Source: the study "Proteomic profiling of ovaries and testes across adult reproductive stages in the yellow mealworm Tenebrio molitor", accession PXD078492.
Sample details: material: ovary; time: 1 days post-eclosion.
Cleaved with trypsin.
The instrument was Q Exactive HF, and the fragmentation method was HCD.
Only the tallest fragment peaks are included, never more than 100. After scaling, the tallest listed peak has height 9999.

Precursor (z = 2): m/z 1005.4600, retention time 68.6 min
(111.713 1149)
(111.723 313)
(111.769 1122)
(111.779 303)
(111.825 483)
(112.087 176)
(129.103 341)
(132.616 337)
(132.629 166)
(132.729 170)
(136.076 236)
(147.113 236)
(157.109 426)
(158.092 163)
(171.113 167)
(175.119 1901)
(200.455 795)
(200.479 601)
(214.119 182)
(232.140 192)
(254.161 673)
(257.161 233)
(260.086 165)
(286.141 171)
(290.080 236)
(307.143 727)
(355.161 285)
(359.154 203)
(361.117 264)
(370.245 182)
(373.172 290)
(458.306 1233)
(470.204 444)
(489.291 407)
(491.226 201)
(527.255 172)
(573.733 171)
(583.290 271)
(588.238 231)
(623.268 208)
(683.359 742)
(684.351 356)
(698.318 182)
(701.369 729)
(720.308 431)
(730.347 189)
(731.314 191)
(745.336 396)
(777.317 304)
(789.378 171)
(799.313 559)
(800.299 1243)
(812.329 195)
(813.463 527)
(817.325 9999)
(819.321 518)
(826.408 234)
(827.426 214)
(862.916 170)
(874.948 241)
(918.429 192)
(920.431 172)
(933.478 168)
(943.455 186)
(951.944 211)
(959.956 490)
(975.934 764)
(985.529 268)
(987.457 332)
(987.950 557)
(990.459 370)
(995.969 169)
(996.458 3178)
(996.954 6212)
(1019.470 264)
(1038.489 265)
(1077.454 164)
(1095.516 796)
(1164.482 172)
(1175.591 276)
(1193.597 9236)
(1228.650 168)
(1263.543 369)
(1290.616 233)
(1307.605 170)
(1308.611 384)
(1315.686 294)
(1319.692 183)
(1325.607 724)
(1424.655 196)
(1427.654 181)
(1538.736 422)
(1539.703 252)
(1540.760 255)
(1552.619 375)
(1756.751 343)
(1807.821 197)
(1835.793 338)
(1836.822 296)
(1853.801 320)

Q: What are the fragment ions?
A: y1 +R = 175.12, y4 +ALV = 458.31, y8 = 933.48, y10 +PY = 1193.60, y11 +D = 1308.61, y15 = 1756.75, y16 +P = 1853.80, b2 +RP = 254.16, b7 = 817.33, b9 +PY = 1077.45, b10 +S = 1164.48, b11 +V = 1263.54, b13 +C[+57.0215]E = 1552.62, b14++ +A = 812.33, b16 +LV = 1835.79, y1-H2O = 157.11, y1-NH3 = 158.09, y2-NH3 = 257.16, y3-NH3 = 370.25, y6-NH3 = 730.35, y10-H2O = 1175.59, y11-H2O = 1290.62, y16-NH3 = 1836.82, b7-H2O = 799.31, b7-NH3 = 800.30, b10-H2O++ = 573.73, b11-H2O++ = 623.27, precursor-H2O++ = 996.46, precursor-NH3++ = 996.95, internal-C[+57.0215]E = 290.08, internal-C[+57.0215]EA = 361.12, imm R-NH3 = 112.09, imm Y = 136.08

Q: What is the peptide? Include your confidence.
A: RPSSNC[+57.0215]DPYSVC[+57.0215]EALVR, confident

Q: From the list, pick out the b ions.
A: b2, b7, b9, b10, b11, b13, b14 and b16.

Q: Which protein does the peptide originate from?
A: glutamine synthetase (GEV33_004802, A0A8J6LD44), residues 221 to 237; the same sequence is also encoded elsewhere (other genes: 1).

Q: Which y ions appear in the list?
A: y1, y4, y8, y10, y11, y15 and y16.

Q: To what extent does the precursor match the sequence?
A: The theoretical value, m/z 1005.4620, yields a relative error of -2.0 ppm.